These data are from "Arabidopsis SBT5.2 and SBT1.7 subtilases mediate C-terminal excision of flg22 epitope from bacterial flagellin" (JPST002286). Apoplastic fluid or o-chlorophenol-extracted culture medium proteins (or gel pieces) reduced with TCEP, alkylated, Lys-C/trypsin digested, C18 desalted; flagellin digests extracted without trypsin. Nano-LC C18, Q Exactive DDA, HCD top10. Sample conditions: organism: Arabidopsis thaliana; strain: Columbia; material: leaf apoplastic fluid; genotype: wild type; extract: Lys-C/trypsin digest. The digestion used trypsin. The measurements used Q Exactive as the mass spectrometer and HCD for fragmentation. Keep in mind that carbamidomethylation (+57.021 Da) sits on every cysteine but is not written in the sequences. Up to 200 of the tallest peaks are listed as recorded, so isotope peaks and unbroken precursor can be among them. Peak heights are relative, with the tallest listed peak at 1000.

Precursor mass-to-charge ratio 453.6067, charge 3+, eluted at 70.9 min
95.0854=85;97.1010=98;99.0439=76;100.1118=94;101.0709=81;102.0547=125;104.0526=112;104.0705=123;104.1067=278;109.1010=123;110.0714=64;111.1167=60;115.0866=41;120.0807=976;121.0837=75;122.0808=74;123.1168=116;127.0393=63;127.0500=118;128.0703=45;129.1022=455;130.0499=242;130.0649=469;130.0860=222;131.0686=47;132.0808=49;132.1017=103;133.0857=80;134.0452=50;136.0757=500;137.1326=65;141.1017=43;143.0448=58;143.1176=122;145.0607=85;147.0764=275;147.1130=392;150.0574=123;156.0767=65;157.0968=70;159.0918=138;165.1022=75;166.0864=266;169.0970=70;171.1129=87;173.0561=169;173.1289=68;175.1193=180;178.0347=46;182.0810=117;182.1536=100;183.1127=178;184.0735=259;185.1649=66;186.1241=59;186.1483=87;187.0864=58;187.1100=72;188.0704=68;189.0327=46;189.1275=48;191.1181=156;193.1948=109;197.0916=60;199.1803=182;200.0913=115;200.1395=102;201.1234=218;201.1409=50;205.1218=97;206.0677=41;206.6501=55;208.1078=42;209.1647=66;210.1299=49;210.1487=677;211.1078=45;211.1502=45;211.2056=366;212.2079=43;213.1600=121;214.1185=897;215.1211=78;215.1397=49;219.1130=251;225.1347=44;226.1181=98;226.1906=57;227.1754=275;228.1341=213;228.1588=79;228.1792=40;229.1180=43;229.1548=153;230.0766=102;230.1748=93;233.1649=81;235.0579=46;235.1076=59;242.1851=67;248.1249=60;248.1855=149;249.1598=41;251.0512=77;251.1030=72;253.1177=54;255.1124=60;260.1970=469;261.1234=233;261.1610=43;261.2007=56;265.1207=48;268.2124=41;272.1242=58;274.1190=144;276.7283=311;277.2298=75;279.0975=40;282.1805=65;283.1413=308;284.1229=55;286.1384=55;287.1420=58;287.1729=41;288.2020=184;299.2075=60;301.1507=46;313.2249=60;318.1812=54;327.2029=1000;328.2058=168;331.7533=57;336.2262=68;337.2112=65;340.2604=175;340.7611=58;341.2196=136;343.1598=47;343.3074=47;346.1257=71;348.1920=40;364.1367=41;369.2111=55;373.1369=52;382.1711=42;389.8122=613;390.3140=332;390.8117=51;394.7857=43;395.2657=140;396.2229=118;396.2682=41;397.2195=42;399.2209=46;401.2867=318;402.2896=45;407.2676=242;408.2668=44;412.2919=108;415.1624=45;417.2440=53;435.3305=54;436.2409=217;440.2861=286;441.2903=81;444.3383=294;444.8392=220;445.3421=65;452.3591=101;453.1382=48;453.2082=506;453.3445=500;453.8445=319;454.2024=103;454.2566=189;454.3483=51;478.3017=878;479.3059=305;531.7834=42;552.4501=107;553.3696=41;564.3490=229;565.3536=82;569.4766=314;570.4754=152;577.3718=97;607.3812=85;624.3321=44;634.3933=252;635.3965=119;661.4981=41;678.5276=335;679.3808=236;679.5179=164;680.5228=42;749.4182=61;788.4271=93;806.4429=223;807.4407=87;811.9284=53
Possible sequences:
- VNLIIGDGVAFLK | 99%
Mods: none | Chemical formula: C64H107N15O17 | Calculated monoisotopic mass: 1357.7969 Da | Matched intensity: 32% | Bonds covered: 11 of 12 | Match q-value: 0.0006 | Observed mass: 1357.798 Da | Residues whose order the peaks leave open: V1-N2
Fragment matches:
ion	m/z
b3	327.20
Imm-F	120.08
b2	214.12
y4	478.30
y2	260.20
y1-H2O	129.10
y1	147.11
y4 iso1	479.31
b4	440.29
y6	634.39
y3	407.27
y11-H2O^2	564.35
y8	806.44
y1-NH3	130.09
internal GVA	228.13
internal LII	340.26
b3 iso1	328.21
internal NLI	341.22
y6 iso1	635.40
a4	412.29
internal GDG	230.08
y5	577.37
y8-H2O	788.43
y8 iso1	807.44
b4 iso1	441.29
b2 iso1	215.12
Imm-F iso1	121.08
y2-H2O	242.19
y7	749.42
a3	299.21
b2-NH3	197.09
a2	186.12
internal DGV	272.12
y2 iso1	261.20
internal IGD	286.14
internal VAF	318.18
internal IGDG	343.16
internal IIGD	399.22
y3 iso1	408.27
b5	553.37